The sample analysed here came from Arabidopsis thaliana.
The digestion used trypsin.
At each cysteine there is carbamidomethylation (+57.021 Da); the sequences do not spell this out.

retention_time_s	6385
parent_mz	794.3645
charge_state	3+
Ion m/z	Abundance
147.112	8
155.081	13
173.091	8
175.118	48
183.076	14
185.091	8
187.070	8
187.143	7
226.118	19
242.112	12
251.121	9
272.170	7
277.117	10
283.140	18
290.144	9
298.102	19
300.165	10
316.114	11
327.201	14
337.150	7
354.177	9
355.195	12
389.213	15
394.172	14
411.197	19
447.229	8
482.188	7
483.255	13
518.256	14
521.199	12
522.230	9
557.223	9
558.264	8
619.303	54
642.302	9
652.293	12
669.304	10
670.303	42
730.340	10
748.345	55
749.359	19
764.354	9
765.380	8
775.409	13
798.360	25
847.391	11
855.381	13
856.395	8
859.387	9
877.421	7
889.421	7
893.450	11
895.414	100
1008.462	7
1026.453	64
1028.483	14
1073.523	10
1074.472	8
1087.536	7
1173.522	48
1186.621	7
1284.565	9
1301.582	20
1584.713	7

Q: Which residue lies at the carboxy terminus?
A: It is arginine (R).

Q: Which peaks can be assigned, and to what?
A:
895.414: y7
1026.453: y8
748.345: y6
619.303: y5
1173.522: y9
175.118: y1
670.303: b7
798.360: b8
1301.582: y10
226.118: PQ internal
298.102: b3-H2O
411.197: QGPQ internal
283.140: QGP internal
389.213: y3
518.256: y4
183.076: b2-H2O
483.255: PSGIQ internal
155.081: GP internal
855.381: b9
652.293: b7-H2O
242.112: PSG internal
355.195: PSGI internal
316.114: b3
847.391: y14-H2O 2+
277.117: FE internal
730.340: y6-H2O
354.177: PQQ internal
251.121: y4-NH3 2+
290.144: y2
557.223: b6
173.091: a2
187.070: AD internal
185.091: PS internal
856.395: y14 2+
482.188: b5-H2O

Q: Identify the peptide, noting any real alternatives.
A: EADPSGIQGPQQFMFETEVDR - 99%

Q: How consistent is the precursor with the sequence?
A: The theoretical value, m/z 794.3620, yields a relative error of +3.2 ppm.